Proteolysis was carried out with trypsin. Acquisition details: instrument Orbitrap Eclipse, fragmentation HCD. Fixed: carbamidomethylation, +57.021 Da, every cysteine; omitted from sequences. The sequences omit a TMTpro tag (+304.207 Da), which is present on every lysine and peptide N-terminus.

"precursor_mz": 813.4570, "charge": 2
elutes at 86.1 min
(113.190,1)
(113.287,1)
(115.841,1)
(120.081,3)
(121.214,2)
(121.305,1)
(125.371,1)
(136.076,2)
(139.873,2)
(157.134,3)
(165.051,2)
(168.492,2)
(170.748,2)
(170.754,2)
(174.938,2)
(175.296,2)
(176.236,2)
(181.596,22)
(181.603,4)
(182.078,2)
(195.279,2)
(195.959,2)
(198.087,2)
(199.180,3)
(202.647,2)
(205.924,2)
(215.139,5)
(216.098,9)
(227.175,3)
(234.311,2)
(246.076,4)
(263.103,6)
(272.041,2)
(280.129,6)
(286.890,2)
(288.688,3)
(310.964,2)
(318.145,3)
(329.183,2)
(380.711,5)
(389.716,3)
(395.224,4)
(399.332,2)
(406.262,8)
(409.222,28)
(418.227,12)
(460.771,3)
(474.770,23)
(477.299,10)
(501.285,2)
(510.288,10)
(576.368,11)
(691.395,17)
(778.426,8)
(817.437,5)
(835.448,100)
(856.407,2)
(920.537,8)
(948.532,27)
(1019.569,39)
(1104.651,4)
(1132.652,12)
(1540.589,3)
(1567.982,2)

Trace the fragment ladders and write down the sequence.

Taking the precursor at m/z 813.4570 with its charge of 2+, we get a neutral mass of 1624.899 Da.

In the b series, reading runs from the N-terminus and begins at a proton (1.007):
b1 406.262: +405.255 = T with the terminal +304.21
b2 477.299: +71.037 = A
b3 576.368: +99.069 = V
b4 691.395: +115.027 = D
b5 778.426: +87.031 = S
b6 835.448: +57.022 = G
b7 948.532: +113.084 = L/I
b8 1019.569: +71.037 = A
b9 1132.652: +113.083 = L/I
Gap between the last b ion and the whole peptide (MH+, less water): 475.24 = an open gap

Putting the steps together: TAVDSGLAL[475.24]. This is not a full sequence. Any L could be I.

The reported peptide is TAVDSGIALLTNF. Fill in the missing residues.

475.24 Da is LTNF, whose residues add up to 475.243.
The peptide's calculated mass is 1624.900 Da.

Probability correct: 0.99
Identified fragments: imm. F = 120.08 | int TN-H2O = 198.09 | int LL-CO = 199.18 | int LT = 215.14 | int TN = 216.10 | int LL = 227.18 | y2-NH3 = 263.10 | y2 = 280.13 | int LTN = 329.18 | b1 = 406.26 | b2 = 477.30 | b3 = 576.37 | b4 = 691.40 | b5 = 778.43 | b6-H2O = 817.44 | b6 = 835.45 | a7 = 920.54 | b7 = 948.53 | b8 = 1019.57 | a9 = 1104.65 | b9 = 1132.65